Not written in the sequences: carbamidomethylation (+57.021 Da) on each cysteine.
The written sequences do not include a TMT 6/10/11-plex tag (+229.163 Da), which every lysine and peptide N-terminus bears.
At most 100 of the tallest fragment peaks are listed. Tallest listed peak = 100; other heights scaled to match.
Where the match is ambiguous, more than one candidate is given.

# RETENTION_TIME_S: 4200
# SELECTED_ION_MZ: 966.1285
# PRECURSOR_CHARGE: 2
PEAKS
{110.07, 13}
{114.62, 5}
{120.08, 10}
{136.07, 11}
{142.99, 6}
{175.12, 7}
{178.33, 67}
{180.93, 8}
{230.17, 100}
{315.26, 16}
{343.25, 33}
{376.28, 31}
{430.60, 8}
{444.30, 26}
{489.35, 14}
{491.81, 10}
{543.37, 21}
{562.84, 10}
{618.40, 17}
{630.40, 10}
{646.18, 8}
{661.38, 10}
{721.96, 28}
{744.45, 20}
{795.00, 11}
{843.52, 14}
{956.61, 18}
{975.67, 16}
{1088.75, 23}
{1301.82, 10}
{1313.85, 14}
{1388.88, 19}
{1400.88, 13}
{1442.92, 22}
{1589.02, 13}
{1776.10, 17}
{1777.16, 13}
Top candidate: LTVSNVLKEIK 99%
Formula: C80[13C]12H162N17[15N]3O23
Explained intensity: 68%
Backbone bonds with an ion: 10 of 10
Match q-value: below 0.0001
Species: Homo sapiens
Neutral mass: 1930.242 Da
Annotated peaks:
230.17,intact tag
315.26,a1
343.25,b1
376.28,y1
444.30,b2
489.35,y2
543.37,b3
618.40,y3
630.40,b4
721.96,b9 2+
744.45,b5
795.00,y10 2+
843.52,b6
956.61,b7
975.67,y4
1088.75,y5
1313.85,b8
1388.88,y8
1442.92,b9
1589.02,y10

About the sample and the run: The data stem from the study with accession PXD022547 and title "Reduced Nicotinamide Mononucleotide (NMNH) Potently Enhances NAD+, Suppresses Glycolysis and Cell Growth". The sample under study is from Homo sapiens. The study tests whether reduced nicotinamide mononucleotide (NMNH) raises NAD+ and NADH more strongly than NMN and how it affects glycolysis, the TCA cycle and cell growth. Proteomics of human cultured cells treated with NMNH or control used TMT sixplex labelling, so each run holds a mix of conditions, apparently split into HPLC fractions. Recorded for this sample: material: cultured cells. Enzyme used for proteolysis: trypsin. Data were collected with HCD fragmentation on Orbitrap Fusion Lumos.